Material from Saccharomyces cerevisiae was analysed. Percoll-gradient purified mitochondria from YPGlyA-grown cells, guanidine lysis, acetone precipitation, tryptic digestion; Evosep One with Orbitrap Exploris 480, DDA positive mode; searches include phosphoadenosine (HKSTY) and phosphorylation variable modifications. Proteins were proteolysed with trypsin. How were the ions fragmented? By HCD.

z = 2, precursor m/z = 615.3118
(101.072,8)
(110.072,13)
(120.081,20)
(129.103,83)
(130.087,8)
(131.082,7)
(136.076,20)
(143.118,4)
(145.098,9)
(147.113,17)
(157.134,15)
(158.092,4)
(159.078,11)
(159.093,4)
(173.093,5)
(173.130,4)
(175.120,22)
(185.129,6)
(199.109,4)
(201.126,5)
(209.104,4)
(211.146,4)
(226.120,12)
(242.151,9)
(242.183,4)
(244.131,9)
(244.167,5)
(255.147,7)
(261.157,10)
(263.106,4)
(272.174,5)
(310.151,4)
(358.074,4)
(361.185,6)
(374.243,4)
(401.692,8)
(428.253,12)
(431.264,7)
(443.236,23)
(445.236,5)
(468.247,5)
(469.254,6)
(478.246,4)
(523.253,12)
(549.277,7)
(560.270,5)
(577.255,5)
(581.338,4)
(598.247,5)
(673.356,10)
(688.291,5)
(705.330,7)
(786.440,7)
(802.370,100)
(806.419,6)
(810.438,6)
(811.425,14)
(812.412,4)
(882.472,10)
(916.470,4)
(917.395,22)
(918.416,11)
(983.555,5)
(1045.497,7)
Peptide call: ALKDPQTDADR
Conf.: 0.99
Also possible: none found
Modifications: none; Formula: C50H84N16O20; Share of listed intensity explained: 35%; From protein: Cytochrome b-c1 complex subunit Rieske, mitochondrial (RIP1, P08067); Residues: 136-146; Species: Saccharomyces cerevisiae; Precursor neutral mass: 1228.609 Da; Cleavage: one end was not made by the enzyme
Interpreted peaks: 175.120: y1, 361.185: y3, 577.255: y5, 705.330: y6, 802.370: y7, 401.692: y7++, 917.395: y8, 1045.497: y9, 523.253: y9++, 185.129: b2, 428.253: b4, 158.092: y1-NH3, 688.291: y6-NH3, 157.134: a2, 101.072: immonium Q